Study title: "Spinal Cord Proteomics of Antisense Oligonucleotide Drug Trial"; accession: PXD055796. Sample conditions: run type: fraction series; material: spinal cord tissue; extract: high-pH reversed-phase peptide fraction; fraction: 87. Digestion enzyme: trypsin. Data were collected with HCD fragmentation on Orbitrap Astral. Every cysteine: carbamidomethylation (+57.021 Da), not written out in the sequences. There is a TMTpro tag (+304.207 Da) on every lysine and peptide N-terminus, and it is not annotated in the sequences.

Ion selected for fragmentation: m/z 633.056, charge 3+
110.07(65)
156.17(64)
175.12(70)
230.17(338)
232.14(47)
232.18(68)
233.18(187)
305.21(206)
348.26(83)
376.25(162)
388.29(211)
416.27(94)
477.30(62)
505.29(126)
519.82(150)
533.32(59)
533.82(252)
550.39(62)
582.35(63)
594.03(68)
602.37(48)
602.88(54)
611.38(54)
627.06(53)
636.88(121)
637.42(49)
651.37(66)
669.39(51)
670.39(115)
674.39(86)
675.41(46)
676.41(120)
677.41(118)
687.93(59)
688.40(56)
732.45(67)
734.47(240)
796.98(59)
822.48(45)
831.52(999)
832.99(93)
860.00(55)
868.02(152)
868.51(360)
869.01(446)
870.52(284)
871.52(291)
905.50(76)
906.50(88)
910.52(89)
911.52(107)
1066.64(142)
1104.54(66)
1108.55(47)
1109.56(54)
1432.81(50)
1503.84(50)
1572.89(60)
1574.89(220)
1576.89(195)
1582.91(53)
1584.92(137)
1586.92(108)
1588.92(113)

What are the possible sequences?
  AEEKPPSKV, probability 99%

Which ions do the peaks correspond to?
- 550.39: y(2)
- 637.42: y(3)
- 734.47: y(4)
- 831.52: y(5)
- 416.27: y(5)++
- 376.25: b(1)
- 505.29: b(2)
- 1066.64: b(4)
- 533.82: b(4)++
- 582.35: b(5)++
- 674.39: b(7)++
- 687.93: y(7)-H2O++
- 348.26: a(1)
- 477.30: a(2)
- 627.06: precursor-H2O+++
- 305.21: intact tag

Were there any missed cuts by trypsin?
Missed sites: 1, after K8.

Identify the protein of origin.
Sodium channel regulatory subunit beta-4 (SCN4B, Q8IWT1), residues 220 to 228.

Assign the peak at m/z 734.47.
For m/z 734.47, the assignment is y(4): the last 4 residues (PSKV), charge 1+.